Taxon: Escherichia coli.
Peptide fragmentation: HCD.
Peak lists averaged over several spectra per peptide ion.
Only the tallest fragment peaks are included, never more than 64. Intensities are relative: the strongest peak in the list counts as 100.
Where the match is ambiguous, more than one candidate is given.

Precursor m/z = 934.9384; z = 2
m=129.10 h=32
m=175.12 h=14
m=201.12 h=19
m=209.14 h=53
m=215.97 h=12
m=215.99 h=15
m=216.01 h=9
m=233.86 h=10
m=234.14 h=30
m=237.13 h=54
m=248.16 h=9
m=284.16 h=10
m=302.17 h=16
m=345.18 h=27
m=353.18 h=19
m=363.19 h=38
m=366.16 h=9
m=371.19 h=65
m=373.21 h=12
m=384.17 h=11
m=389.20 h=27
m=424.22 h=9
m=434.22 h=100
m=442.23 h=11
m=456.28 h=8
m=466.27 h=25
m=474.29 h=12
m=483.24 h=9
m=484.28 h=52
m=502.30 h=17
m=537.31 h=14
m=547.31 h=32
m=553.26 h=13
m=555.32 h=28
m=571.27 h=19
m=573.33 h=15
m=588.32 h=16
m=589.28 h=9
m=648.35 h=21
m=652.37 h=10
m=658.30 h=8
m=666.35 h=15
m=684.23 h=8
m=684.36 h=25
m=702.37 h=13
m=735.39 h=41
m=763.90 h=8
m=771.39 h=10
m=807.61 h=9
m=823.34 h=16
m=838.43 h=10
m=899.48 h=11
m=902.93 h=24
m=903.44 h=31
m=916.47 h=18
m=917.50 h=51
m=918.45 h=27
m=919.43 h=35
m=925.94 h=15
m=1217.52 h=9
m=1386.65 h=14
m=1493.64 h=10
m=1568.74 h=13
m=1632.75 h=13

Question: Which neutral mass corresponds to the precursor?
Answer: That works out to 1867.862 Da: (m/z − 1.00728) × 2.

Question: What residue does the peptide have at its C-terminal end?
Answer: K, that is, lysine.

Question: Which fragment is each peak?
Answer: y2 +TK 248.16; y5 +FEK 652.37; y7 +AD 838.43; y10^2 +TSD 571.27; y13 +STG 1386.65; y15 +M(ox)V 1632.75; b2 +HV 237.13; b3 +M(ox) 384.17; b4 +V 483.24; b12 1217.52; b14 +FE 1493.64; y1-H2O 129.10; y15-CH4SO 1568.74; b3-H2O 366.16; a2 209.14; precursor-CH4SO^2 902.93; precursor-H2O^2 925.94; precursor-CH4SO^2 isotope 903.44

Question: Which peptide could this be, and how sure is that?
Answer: HVM(ox)VSTGTSDADFEKTK
Reliability: 0.99

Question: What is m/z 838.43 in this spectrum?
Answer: That peak, m/z 838.43, is y7: the last 7 residues (ADFEKTK), charge 1+.

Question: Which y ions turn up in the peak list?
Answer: y2, y5, y7, y10, y13 and y15.

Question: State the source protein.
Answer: GMP reductase (guaC, P60560), residues 98 to 114.

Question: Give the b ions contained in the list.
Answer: b2, b3, b4, b12 and b14.